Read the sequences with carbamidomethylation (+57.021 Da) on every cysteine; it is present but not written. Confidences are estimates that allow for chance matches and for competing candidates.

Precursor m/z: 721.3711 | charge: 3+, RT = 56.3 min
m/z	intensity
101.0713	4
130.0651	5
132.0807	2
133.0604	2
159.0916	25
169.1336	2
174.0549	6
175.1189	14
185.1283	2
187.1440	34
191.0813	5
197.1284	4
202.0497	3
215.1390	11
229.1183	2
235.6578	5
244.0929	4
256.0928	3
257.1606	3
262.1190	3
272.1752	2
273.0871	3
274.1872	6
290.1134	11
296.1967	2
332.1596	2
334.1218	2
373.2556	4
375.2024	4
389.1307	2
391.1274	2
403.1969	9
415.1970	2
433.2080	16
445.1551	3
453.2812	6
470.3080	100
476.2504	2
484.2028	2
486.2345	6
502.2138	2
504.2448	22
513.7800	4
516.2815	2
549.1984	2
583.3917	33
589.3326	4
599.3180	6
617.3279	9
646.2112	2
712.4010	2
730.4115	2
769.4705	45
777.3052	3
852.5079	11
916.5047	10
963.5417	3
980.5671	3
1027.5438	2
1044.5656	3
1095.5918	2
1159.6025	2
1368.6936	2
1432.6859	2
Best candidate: TLW[+31.9898]AILDGTDQM[+15.9949]WLPVVR
Certainty: probable, 90%
Mods: dioxidation on W3 and oxidation on M12; Theoretical neutral mass: 2161.0878 Da; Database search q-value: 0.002; Protein's organism: Homo sapiens; Observed mass: 2161.091 Da; Residues the ladder does not order: T1-L2, D7-T9
What each peak is: 101.0713 is imm Q, 159.0916 is imm W, 175.1189 is y(1), 185.1283 is int AI, 187.1440 is a(2), 197.1284 is b(2)-H2O, 215.1390 is b(2), 229.1183 is int LD, 235.6578 is y(4)^2+, 244.0929 is int DQ, 257.1606 is y(2)-NH3, 262.1190 is int W[+31.9898]A-CO, 274.1872 is y(2), 290.1134 is int W[+31.9898]A, 296.1967 is int PVV, 332.1596 is int LW[+31.9898], 334.1218 is int M[+15.9949]W, 373.2556 is y(3), 389.1307 is int DGTD, 391.1274 is int DQM[+15.9949], 403.1969 is int LW[+31.9898]A, 415.1970 is b(3)-H2O, 433.2080 is b(3), 453.2812 is y(4)-NH3, 470.3080 is y(4), 476.2504 is a(4), 486.2345 is b(4)-H2O, 504.2448 is b(4), 516.2815 is int LW[+31.9898]AI, 583.3917 is y(5), 589.3326 is a(5), 599.3180 is b(5)-H2O, 617.3279 is b(5), 712.4010 is b(6)-H2O, 730.4115 is b(6), 769.4705 is y(6), 852.5079 is y(7)-CH4SO, 916.5047 is y(7), 980.5671 is y(8)-CH4SO, 1027.5438 is y(8)-NH3, 1044.5656 is y(8), 1095.5918 is y(9)-CH4SO, 1159.6025 is y(9), 1368.6936 is y(12)-CH4SO, 1432.6859 is y(12)

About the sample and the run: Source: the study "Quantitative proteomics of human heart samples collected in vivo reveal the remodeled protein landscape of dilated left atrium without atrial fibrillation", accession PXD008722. organism=Homo sapiens. Conditions of this sample: material: right atrium biopsy; clinical group: mitral valve regurgitation; fraction: 6. The digesting enzyme was trypsin. Mass spectrometer Q Exactive, fragmentation HCD.